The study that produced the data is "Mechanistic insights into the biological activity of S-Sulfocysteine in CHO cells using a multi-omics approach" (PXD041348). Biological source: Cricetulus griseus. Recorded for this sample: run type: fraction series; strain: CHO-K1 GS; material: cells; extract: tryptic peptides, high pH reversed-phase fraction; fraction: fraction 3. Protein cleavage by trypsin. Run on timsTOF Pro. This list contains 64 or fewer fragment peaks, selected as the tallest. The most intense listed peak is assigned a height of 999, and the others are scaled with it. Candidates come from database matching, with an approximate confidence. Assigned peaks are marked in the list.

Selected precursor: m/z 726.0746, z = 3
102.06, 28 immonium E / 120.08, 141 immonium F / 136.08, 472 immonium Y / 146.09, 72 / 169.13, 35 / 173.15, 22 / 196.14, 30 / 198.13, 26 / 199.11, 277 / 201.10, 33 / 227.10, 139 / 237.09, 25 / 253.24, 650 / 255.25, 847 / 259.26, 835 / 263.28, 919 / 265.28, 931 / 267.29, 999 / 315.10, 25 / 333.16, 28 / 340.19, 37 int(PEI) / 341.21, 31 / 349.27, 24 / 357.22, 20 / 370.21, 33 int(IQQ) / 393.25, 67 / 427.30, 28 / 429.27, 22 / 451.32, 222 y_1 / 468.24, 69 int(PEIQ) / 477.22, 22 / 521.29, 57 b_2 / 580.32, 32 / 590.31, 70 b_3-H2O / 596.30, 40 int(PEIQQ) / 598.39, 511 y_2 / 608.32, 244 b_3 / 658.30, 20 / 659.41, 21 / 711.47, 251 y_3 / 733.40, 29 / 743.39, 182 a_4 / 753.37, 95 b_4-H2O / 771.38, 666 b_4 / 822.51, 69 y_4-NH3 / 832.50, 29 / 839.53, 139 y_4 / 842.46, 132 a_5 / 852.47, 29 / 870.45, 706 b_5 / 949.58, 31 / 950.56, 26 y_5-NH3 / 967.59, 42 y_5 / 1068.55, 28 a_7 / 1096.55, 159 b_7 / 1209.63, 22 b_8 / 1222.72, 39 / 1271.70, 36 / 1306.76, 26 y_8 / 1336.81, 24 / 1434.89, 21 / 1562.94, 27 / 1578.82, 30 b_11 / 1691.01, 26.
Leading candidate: [TMTpro]-SESYVPEIQQLFK[TMTpro]
ID confidence: confident
Other candidates: -
Modifications: a TMTpro tag on the N-terminus and a TMTpro tag on K13; Monoisotopic mass: 2175.2073 Da; Error: -2.4 ppm; Bonds covered: 10 of 12; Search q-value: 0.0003; Termini: one end was not made by the enzyme; Order taken from the database: S1-E2, P6-E7